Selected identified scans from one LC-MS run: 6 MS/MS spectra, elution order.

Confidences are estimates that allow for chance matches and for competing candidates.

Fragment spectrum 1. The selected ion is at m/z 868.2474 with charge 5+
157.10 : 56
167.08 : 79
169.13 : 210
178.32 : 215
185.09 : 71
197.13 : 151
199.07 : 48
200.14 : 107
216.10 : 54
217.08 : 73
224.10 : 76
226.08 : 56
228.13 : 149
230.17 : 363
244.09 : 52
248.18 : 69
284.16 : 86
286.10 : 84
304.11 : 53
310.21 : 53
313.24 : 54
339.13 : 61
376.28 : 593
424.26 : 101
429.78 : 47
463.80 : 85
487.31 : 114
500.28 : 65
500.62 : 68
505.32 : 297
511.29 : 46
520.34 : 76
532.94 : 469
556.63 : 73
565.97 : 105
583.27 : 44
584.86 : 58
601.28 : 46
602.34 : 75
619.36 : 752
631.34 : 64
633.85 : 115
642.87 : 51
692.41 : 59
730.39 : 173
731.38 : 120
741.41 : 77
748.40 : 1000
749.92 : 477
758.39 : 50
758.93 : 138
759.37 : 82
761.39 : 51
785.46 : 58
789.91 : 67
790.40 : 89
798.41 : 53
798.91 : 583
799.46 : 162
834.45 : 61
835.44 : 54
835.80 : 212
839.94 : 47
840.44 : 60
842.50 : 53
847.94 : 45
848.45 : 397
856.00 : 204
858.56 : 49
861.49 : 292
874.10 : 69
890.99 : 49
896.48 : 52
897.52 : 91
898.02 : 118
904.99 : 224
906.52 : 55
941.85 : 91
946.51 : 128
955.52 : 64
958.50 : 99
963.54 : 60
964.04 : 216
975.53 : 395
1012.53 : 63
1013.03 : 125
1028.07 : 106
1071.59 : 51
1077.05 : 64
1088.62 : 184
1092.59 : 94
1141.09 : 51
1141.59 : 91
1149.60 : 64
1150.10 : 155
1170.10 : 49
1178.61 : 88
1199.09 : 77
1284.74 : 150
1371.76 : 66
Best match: (tmt)-K(tmt)RNS(ph)LESQDVLTNQEDGPSISESPVLNIENEK(tmt), 98%
Bonds covered: 15 of 31
Assignments:
376.28,y_1
505.32,y_2
619.36,y_3
748.40,y_4
861.49,y_5
975.53,y_6
1088.62,y_7
1284.74,y_9
642.87,y_9²⁺
1371.76,y_10
633.85,b_6²⁺
798.91,b_9²⁺
532.94,b_9³⁺
848.45,b_10²⁺
565.97,b_10³⁺
904.99,b_11²⁺
1012.53,b_13²⁺
1141.09,b_15²⁺
487.31,y_2-H2O
602.34,y_3-NH3
730.39,y_4-H2O
731.38,y_4-NH3
958.50,y_6-NH3
1071.59,y_7-NH3
463.80,b_4-H3PO4²⁺
520.34,b_5-H3PO4²⁺
584.86,b_6-H3PO4²⁺
692.41,b_8-H3PO4²⁺
749.92,b_9-H3PO4²⁺
789.91,b_9-H2O²⁺
790.40,b_9-NH3²⁺
799.46,b_10-H3PO4²⁺
839.94,b_10-NH3²⁺
856.00,b_11-H3PO4²⁺
896.48,b_11-NH3²⁺
906.52,b_12-H3PO4²⁺
946.51,b_12-H2O²⁺
963.54,b_13-H3PO4²⁺
1149.60,b_16-H3PO4²⁺
157.10,internal-PS-CO
167.08,internal-PS-H2O
169.13,internal-PV-CO
185.09,internal-PS
197.13,internal-PV
199.07,internal-ES-H2O
200.14,internal-LN-CO
216.10,internal-SQ
217.08,internal-ES
228.13,internal-LN
244.09,internal-QD
284.16,internal-SPV
286.10,internal-SES-H2O
304.11,internal-SES
310.21,internal-PVL
424.26,internal-PVLN
601.28,internal-PSISES
230.17,whole tag
840.44,b_10-NH3²⁺ M+1
1013.03,b_13²⁺ M+1
1141.59,b_15²⁺ M+1
1150.10,b_16-H3PO4²⁺ M+1

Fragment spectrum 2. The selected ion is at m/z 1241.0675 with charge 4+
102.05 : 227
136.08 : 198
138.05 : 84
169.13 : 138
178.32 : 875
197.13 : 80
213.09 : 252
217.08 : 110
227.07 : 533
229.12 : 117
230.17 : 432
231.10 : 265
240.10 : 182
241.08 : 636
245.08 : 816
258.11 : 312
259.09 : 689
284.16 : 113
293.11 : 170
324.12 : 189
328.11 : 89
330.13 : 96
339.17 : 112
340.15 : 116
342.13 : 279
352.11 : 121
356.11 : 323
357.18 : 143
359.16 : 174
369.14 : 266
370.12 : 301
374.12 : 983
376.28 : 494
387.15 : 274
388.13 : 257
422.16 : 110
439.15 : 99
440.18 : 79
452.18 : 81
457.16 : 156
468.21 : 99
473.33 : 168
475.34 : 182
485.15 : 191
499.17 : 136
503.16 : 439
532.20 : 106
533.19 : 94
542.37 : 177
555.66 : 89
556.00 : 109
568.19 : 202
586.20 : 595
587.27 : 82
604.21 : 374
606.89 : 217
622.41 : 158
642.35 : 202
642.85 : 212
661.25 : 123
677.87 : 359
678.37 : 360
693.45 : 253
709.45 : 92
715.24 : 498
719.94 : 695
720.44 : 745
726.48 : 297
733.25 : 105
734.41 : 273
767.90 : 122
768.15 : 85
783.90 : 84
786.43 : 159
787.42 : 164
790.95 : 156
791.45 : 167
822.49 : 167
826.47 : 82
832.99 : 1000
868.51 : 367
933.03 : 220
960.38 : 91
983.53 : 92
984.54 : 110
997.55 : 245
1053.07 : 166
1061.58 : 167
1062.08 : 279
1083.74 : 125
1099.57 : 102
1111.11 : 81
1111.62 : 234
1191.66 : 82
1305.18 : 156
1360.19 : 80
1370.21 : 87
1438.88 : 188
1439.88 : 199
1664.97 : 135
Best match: (ac)-SDEETEQVEEQYEEEEEAQEEEVQEEAPEPEEK(tmt)PRPK(tmt), 99%
Bonds covered: 18 of 36
Assignments:
376.28,y_1
473.33,y_2
726.48,y_4
1083.74,y_5
542.37,y_5²⁺
606.89,y_6²⁺
1438.88,y_8
719.94,y_8²⁺
1664.97,y_10
832.99,y_10²⁺
555.66,y_10³⁺
868.51,y_11²⁺
933.03,y_12²⁺
997.55,y_13²⁺
1061.58,y_14²⁺
1111.11,y_15²⁺
245.08,b_2
374.12,b_3
503.16,b_4
604.21,b_5
733.25,b_6
960.38,b_8
709.45,y_4-NH3
1053.07,y_14-NH3²⁺
1360.19,y_19-NH3²⁺
227.07,b_2-H2O
356.11,b_3-H2O
485.15,b_4-H2O
586.20,b_5-H2O
715.24,b_6-H2O
102.05,a_1
217.08,a_2
213.09,internal-ET-H2O
229.12,internal-VE
231.10,internal-ET
240.10,internal-EQ-H2O
241.08,internal-EE-H2O
258.11,internal-EQ
259.09,internal-EE
293.11,internal-YE
330.13,internal-EEA
339.17,internal-EQV-H2O
357.18,internal-EQV
359.16,internal-TEQ
369.14,internal-EEQ-H2O
370.12,internal-EEE-H2O
387.15,internal-EEQ
388.13,internal-EEE
422.16,internal-YEE
136.08,Imm-Y
230.17,whole tag
556.00,y_10³⁺ M+1
720.44,y_8²⁺ M+1
1062.08,y_14²⁺ M+1
1439.88,y_8 M+1

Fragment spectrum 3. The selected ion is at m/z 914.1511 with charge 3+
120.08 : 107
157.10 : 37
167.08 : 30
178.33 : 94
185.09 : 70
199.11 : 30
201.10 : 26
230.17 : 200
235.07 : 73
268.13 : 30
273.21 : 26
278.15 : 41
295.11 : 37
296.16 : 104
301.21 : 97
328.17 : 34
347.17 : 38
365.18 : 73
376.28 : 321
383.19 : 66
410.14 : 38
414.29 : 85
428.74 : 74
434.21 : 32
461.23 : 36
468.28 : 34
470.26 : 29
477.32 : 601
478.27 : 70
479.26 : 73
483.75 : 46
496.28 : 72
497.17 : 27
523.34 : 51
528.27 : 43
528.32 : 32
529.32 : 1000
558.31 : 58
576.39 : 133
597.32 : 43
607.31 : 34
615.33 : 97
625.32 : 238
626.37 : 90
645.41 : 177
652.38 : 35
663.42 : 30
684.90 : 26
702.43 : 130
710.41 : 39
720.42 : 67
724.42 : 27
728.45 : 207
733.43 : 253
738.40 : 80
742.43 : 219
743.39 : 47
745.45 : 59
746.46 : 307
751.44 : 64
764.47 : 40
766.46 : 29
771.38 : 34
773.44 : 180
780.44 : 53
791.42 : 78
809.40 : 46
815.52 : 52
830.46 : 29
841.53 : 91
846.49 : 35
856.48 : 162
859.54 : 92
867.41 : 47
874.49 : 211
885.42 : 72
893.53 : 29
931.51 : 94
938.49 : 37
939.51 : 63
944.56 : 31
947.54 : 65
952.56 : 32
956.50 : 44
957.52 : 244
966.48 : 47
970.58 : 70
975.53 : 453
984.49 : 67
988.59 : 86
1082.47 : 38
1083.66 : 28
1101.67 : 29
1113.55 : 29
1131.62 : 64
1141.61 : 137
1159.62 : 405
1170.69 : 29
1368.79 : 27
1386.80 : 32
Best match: (tmt)-ALDPFTTPSPPTSLEITS(ph)VTK(tmt), 98%
Bonds covered: 13 of 20
Assignments:
376.28,y_1
477.32,y_2
576.39,y_3
743.39,y_4
957.52,y_6
479.26,y_6²⁺
791.42,y_12²⁺
301.21,b_1
414.29,b_2
529.32,b_3
626.37,b_4
773.44,b_5
874.49,b_6
975.53,b_7
1159.62,b_9
645.41,y_4-H3PO4
746.46,y_5-H3PO4
859.54,y_6-H3PO4
939.51,y_6-H2O
470.26,y_6-H2O²⁺
988.59,y_7-H3PO4
1101.67,y_8-H3PO4
1386.80,y_11-H3PO4
742.43,y_12-H3PO4²⁺
856.48,b_6-H2O
1141.61,b_9-H2O
273.21,a_1
745.45,a_5
846.49,a_6
947.54,a_7
1131.62,a_9
157.10,internal-PS-CO
167.08,internal-PS-H2O
185.09,internal-PS
199.11,internal-TP
278.15,internal-PPT-H2O
296.16,internal-PPT
383.19,internal-TPSP
496.28,internal-PPTSL
528.27,internal-PTSLE
625.32,internal-PPTSLE
120.08,Imm-F
230.17,whole tag

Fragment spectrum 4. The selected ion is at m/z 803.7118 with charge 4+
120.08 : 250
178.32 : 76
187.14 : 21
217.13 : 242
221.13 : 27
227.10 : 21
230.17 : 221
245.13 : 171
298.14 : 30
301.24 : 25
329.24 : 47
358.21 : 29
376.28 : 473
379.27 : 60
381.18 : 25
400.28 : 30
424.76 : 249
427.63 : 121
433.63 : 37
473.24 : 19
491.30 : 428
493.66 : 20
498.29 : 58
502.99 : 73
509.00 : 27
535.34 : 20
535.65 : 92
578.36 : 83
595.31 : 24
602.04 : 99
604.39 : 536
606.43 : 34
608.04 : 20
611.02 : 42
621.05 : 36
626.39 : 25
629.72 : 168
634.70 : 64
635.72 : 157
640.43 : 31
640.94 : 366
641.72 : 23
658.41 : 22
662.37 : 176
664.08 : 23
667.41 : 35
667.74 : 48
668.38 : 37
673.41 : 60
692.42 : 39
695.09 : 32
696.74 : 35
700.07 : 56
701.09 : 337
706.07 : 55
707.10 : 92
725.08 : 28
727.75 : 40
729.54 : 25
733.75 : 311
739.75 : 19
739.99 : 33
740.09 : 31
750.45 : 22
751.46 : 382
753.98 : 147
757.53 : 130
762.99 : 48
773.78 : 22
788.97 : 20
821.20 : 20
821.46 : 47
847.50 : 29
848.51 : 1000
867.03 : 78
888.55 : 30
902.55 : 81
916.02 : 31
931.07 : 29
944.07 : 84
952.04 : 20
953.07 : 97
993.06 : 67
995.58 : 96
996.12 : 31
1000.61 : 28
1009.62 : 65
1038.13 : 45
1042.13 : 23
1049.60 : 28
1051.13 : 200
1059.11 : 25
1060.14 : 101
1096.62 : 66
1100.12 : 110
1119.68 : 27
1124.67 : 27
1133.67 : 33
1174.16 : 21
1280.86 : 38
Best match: (tmt)-VAK(tmt)PK(tmt)S(ph)PEPEATLTFPFLDK(tmt), 99%
Bonds covered: 15 of 19
Assignments:
376.28,y_1
491.30,y_2
604.39,y_3
751.46,y_4
848.51,y_5
424.76,y_5²⁺
995.58,y_6
498.29,y_6²⁺
1096.62,y_7
329.24,b_1
400.28,b_2
757.53,b_3
379.27,b_3²⁺
606.43,b_5²⁺
535.65,b_8³⁺
916.02,b_10²⁺
611.02,b_10³⁺
634.70,b_11³⁺
668.38,b_12³⁺
706.07,b_13³⁺
739.75,b_14³⁺
1280.86,b_6-H3PO4
640.94,b_6-H3PO4²⁺
753.98,b_8-H3PO4²⁺
867.03,b_10-H3PO4²⁺
902.55,b_11-H3PO4²⁺
953.07,b_12-H3PO4²⁺
993.06,b_12-H2O²⁺
1009.62,b_13-H3PO4²⁺
1049.60,b_13-H2O²⁺
1060.14,b_14-H3PO4²⁺
1100.12,b_14-H2O²⁺
1133.67,b_15-H3PO4²⁺
1174.16,b_15-NH3²⁺
301.24,a_1
729.54,a_3
217.13,internal-FP-CO
227.10,internal-PE
245.13,internal-FP
298.14,internal-PEA
358.21,internal-PFL
473.24,internal-PFLD
120.08,Imm-F
230.17,whole tag
740.09,b_14³⁺ M+1

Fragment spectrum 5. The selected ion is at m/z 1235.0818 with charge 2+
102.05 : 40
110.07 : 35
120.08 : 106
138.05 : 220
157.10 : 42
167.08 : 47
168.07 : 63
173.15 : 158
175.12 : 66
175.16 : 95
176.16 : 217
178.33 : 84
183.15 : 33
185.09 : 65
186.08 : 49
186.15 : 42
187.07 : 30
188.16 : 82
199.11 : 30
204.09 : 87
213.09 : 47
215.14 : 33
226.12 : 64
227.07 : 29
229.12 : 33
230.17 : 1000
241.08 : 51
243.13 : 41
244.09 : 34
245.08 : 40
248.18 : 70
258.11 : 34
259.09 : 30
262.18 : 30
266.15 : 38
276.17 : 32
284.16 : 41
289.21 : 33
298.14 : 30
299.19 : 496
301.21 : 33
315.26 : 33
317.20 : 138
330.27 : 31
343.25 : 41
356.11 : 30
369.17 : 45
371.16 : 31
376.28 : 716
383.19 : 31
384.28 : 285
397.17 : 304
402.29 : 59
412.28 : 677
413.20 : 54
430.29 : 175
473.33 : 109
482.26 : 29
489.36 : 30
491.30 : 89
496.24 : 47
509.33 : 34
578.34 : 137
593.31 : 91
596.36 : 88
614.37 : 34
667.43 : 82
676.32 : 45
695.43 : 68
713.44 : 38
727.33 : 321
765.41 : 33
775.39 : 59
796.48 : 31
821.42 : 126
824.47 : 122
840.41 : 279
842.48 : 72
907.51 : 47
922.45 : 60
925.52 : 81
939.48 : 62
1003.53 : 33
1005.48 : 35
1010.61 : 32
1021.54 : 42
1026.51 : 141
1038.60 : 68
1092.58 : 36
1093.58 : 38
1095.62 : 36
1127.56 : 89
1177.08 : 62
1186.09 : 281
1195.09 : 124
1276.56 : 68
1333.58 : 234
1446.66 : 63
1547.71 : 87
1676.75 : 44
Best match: (tmt)-S(ph)LPSVETLGC(mmts)TSVIC(mmts)SDK(tmt), 99%
Bonds covered: 14 of 17
Assignments:
376.28,y_1
491.30,y_2
578.34,y_3
727.33,y_4
840.41,y_5
939.48,y_6
1026.51,y_7
1127.56,y_8
1276.56,y_9
1333.58,y_10
1446.66,y_11
1547.71,y_12
1676.75,y_13
397.17,b_1
922.45,b_6
412.28,b_2-H3PO4
509.33,b_3-H3PO4
596.36,b_4-H3PO4
676.32,b_4-H2O
695.43,b_5-H3PO4
775.39,b_5-H2O
824.47,b_6-H3PO4
925.52,b_7-H3PO4
1005.48,b_7-H2O
1038.60,b_8-H3PO4
1095.62,b_9-H3PO4
369.17,a_1
482.26,a_2
1186.09,p-H3PO4²⁺
157.10,internal-PS-CO
167.08,internal-PS-H2O
185.09,internal-PS
215.14,internal-TL
229.12,internal-VE
266.15,internal-PSV-H2O
284.16,internal-PSV
413.20,internal-PSVE
102.05,Imm-E
230.17,whole tag

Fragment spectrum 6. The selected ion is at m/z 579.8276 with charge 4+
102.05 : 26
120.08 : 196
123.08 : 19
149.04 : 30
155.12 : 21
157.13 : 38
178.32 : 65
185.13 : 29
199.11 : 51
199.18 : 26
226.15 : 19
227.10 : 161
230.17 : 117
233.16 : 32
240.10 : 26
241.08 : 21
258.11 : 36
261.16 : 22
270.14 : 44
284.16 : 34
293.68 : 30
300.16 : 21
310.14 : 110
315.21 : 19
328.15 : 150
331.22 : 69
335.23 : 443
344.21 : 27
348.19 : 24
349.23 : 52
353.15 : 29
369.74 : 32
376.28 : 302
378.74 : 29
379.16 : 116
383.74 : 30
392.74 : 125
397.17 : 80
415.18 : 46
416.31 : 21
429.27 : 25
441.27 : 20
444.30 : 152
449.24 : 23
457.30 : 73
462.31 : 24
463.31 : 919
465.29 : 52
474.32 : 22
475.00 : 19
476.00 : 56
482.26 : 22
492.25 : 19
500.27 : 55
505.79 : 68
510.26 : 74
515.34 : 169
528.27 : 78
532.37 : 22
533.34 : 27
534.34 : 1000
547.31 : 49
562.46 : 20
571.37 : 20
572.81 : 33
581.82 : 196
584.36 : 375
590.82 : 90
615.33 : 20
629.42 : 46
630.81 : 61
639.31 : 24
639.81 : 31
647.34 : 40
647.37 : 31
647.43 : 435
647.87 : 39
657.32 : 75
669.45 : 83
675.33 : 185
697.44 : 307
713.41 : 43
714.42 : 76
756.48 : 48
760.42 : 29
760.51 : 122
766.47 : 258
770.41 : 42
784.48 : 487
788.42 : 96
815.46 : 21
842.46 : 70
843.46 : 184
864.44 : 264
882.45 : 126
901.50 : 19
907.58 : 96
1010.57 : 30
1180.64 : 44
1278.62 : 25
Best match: (tmt)-TLAS(ph)LSPETSLFIIASK(tmt), 98%
Bonds covered: 10 of 16
Assignments:
376.28,y_1
463.31,y_2
534.34,y_3
647.43,y_4
760.51,y_5
907.58,y_6
331.22,b_1
444.30,b_2
515.34,b_3
882.45,b_6
629.42,y_4-H2O
315.21,y_4-H2O²⁺
584.36,b_4-H3PO4
697.44,b_5-H3PO4
784.48,b_6-H3PO4
864.44,b_6-H2O
1010.57,b_8-H3PO4
1278.62,b_10-H2O
416.31,a_2
157.13,internal-LA-CO
185.13,internal-LA
199.11,internal-PE-CO
227.10,internal-PE
233.16,internal-LF-CO
261.16,internal-LF
310.14,internal-PET-H2O
328.15,internal-PET
348.19,internal-SLF
415.18,internal-SPET
449.24,internal-TSLF
528.27,internal-PETSL
675.33,internal-PETSLF
102.05,Imm-E
120.08,Imm-F
230.17,whole tag

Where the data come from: Taxon: Mus musculus. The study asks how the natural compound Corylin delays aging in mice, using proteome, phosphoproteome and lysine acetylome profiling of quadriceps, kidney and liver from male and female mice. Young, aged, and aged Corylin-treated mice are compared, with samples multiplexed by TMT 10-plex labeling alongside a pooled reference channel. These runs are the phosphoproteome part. Sample conditions: strain: C57BL/6J; material: quadriceps muscle; extract: TiO2 phosphopeptide enrichment (acetyl-lysine flow-through); sex: male; mixed groups: young, aged, aged + Corylin, pooled reference. Protease for the digest: trypsin. Spectra were acquired on Orbitrap Fusion Lumos.